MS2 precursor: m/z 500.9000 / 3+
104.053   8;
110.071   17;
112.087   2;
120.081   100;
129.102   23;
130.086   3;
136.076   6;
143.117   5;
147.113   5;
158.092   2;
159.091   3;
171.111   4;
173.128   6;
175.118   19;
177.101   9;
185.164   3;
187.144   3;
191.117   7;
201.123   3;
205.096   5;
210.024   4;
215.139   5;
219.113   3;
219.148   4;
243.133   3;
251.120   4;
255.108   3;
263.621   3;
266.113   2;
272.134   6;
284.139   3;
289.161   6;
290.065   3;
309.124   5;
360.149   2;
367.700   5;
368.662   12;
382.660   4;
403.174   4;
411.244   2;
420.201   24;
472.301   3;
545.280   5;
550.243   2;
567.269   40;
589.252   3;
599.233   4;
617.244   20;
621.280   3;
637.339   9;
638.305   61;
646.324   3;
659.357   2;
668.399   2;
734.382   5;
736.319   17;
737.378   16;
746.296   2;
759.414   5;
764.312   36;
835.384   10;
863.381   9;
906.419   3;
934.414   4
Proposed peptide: ERNC(cam)GFVAFMNR
P(correct): 0.99
Mods: carbamidomethylation on C4
Cleavages seen: 7 of 11
From protein: U2 snRNP-associated SURP motif-containing protein (U2surp, Q6NV83)
Protein positions: 317-328
Taxon: Mus musculus
Observed mass: 1499.678 Da
Order not shown by the fragments: E1-G5
Matched peaks:
m/z 104.053: immonium M
m/z 112.087: immonium R-NH3
m/z 120.081: immonium F
m/z 143.117: int. VA-CO
m/z 158.092: y(1)-NH3
m/z 171.111: int. VA
m/z 175.118: y(1)
m/z 177.101: int. GF-CO
m/z 191.117: int. AF-CO
m/z 205.096: int. GF
m/z 219.113: int. AF
m/z 272.134: y(2)-NH3
m/z 284.139: y(4)++
m/z 289.161: y(2)
m/z 309.124: b(5)++
m/z 382.660: b(6)++
m/z 403.174: y(3)-NH3
m/z 420.201: y(3)
m/z 550.243: y(4)-NH3
m/z 567.269: y(4)
m/z 589.252: a(5)
m/z 599.233: b(5)-H2O
m/z 617.244: b(5)
m/z 621.280: y(5)-NH3
m/z 638.305: y(5)
m/z 736.319: a(6)
m/z 737.378: y(6)
m/z 746.296: b(6)-H2O
m/z 764.312: b(6)
m/z 835.384: a(7)
m/z 863.381: b(7)
m/z 906.419: a(8)
m/z 934.414: b(8)

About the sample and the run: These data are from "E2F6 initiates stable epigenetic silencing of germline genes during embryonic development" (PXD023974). Organism(s): Mus musculus. Sample details: strain: E14TG2a embryonic stem cells; material: nuclear extract; genotype: control (no tagged E2F6); treatment: anti-HA immunoprecipitation. What were the spectra measured on? Q Exactive Plus.